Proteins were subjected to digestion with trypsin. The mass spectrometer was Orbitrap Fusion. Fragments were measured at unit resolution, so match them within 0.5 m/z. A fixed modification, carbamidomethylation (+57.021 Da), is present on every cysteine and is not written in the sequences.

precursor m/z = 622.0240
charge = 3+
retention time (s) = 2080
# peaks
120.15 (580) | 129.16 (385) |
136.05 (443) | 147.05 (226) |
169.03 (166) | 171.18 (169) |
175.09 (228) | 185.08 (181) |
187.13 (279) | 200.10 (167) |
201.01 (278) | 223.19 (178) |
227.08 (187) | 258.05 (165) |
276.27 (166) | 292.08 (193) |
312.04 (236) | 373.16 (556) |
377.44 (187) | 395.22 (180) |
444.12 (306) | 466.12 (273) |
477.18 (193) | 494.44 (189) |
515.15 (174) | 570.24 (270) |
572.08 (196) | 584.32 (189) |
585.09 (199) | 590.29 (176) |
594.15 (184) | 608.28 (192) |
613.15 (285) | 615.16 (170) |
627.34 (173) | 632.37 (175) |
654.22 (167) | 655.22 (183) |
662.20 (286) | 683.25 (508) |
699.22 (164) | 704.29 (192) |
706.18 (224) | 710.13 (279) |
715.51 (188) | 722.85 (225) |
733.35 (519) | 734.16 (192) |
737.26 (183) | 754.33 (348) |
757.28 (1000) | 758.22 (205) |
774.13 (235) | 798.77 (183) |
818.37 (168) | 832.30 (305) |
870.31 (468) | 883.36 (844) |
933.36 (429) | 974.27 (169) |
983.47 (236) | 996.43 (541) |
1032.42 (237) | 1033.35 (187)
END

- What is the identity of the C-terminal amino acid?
  It is lysine (K).

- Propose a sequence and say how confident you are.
  LLHLLLDDVVAFAAPEK
Conf.: 99%
Alternatives: none close

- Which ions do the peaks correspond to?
  147.05: y1, 187.13: y3^2+, 227.08: b2, 258.05: y2-18 or y5^2+, 373.16: y3, 444.12: y4, 466.12: y9^2+, 477.18: b4, 515.15: y5, 590.29: b5, 662.20: y6, 733.35: y7, 734.16: y7 isotope, 737.26: b14-18^2+, 818.37: b7, 832.30: y8, 933.36: b8, 1032.42: b9, 1033.35: b9 isotope

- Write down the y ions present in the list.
  y1, y3, y4, y5, y6, y7, y8 and y9.

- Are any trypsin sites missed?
  Missed sites: 0.

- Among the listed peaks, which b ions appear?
  b2, b4, b5, b7, b8 and b9.